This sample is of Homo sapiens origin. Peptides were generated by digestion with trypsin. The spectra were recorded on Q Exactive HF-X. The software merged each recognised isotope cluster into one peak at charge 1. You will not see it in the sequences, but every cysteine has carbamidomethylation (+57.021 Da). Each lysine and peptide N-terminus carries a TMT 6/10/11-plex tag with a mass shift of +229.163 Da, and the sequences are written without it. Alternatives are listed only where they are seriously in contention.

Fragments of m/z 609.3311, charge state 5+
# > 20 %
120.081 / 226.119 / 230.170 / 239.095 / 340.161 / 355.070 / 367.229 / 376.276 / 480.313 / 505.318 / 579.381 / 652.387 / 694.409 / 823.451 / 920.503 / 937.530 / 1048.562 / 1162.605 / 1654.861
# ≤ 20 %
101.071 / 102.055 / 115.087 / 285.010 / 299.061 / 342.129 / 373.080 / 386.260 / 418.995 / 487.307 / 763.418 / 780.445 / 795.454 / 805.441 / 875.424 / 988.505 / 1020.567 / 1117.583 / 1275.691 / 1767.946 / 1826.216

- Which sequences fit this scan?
  HLVDEPQNLIKQNCDQFEK
Certainty: very strong, 99%
Competing matches: n/a

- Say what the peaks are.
  823.451 = b5 | 505.318 = y2 | 230.170 = tag ion | 694.409 = b4 | 376.276 = y1 | 652.387 = y3 | 1048.562 = b7 | 120.081 = Imm-F | 1162.605 = b8 | 480.313 = b2 | 579.381 = b3 | 367.229 = b1 | 1654.861 = y9 | 226.119 = int. PQ | 920.503 = b6 | 340.161 = int. PQN | 763.418 = y4-NH3 | 795.454 = a5 | 487.307 = y2-H2O | 1275.691 = b9 | 1767.946 = y10 | 1020.567 = a7 | 805.441 = b5-H2O | 780.445 = y4 | 101.071 = Imm-Q | 102.055 = Imm-E | 342.129 = int. DEP